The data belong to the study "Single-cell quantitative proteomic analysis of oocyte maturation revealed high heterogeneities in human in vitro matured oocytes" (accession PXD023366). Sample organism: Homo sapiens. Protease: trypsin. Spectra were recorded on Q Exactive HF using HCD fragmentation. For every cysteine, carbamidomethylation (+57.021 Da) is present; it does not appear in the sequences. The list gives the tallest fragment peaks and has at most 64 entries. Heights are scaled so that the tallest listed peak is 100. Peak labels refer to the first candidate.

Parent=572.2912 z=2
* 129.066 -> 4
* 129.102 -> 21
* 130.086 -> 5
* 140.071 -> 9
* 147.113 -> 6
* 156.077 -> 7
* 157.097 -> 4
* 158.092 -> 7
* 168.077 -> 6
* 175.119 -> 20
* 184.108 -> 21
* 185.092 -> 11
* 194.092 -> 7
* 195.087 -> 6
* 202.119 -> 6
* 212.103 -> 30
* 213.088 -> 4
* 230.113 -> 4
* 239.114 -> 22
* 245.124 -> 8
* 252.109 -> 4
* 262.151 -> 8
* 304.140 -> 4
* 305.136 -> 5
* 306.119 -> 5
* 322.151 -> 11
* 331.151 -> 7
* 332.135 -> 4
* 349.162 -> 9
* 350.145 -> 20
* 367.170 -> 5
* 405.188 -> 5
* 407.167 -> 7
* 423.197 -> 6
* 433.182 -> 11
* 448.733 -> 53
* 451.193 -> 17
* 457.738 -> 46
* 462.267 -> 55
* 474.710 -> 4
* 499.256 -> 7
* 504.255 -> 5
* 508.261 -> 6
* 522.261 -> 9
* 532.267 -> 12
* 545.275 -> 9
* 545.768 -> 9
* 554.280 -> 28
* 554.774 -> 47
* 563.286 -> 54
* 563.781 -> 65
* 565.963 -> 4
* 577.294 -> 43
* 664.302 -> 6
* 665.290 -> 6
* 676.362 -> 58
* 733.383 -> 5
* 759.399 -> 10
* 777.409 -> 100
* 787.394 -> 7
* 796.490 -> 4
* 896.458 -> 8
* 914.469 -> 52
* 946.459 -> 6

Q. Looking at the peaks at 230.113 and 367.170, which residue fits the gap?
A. Gap: 137.057 | Match: histidine (H) | Residue mass: 137.059

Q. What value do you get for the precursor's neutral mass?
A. M = (m/z − 1.00728) × 2 = 1142.568 Da.

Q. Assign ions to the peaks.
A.
mz,ion
158.092,y1-NH3
175.119,y1
202.119,a2
212.103,b2-H2O
213.088,b2-NH3
230.113,b2
239.114,TH internal
245.124,y2-NH3
262.151,y2
349.162,b3-H2O
350.145,b3-NH3
367.170,b3
448.733,y8-H2O^2
451.193,b4-NH3
457.738,y8^2
462.267,y4
499.256,y9-H2O^2
508.261,y9^2
563.286,precursor-H2O^2
563.781,precursor-NH3^2
577.294,y5
664.302,b6-H2O
665.290,b6-NH3
676.362,y6
759.399,y7-H2O
777.409,y7
896.458,y8-H2O
914.469,y8

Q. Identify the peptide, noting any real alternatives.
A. QTHTVDSLSR
P(correct): 99%

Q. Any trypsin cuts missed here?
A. Missed cleavages: none.

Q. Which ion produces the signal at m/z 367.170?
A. Ion b3 is the peak at m/z 367.170: the first 3 residues (QTH), charge 1+.

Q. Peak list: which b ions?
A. b2 and b3.